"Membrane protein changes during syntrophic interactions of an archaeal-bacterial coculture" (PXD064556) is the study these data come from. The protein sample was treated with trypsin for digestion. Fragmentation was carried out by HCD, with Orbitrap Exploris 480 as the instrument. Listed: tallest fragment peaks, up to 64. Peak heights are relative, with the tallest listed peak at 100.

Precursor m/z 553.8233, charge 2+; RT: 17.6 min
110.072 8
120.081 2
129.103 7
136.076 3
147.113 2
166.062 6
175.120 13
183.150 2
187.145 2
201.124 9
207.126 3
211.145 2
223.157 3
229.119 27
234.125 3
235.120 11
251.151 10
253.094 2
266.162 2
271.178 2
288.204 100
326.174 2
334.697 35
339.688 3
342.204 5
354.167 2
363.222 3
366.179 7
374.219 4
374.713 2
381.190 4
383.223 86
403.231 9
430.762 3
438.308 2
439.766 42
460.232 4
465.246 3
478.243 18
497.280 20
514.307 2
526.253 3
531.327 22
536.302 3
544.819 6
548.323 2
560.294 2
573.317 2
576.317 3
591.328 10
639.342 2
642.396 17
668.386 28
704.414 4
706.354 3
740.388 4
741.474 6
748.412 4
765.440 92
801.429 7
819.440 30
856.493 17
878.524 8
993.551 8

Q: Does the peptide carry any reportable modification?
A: No reportable modification.

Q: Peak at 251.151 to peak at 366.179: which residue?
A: For a gap of 115.028, the match is aspartate (D), with residue mass 115.027.

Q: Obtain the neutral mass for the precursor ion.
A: It comes to 1105.632 Da, via (m/z − 1.00728) × 2.

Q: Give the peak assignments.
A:
175.120  y(1) +R
642.396  y(6)
856.493  y(8) +DV
993.551  y(9) +H
497.280  y(9)++
251.151  b(2) +LH
366.179  b(3) +D
465.246  b(4) +V
223.157  a(2)
544.819  precursor-H2O++
110.072  imm H

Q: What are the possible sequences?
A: LHDVPVSLAR
Assignment confidence: 0.85
Also possible: LHDVPVSALR (prob. 0.15)
The peaks leave doubt about the order of one residue pair.

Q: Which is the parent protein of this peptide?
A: Translocation and assembly module TamB C-terminal domain-containing protein (DVU_2101, Q72A96, Nitratidesulfovibrio vulgaris), residues 1135 to 1144.

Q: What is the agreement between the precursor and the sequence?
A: By calculation the m/z is 553.8195, which means an error of +6.9 ppm.

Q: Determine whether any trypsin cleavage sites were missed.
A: No site was missed.

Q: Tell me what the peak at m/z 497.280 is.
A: m/z 497.280 corresponds to y(9)++, i.e. the last 9 residues (HDVPVSLAR), charge 2+.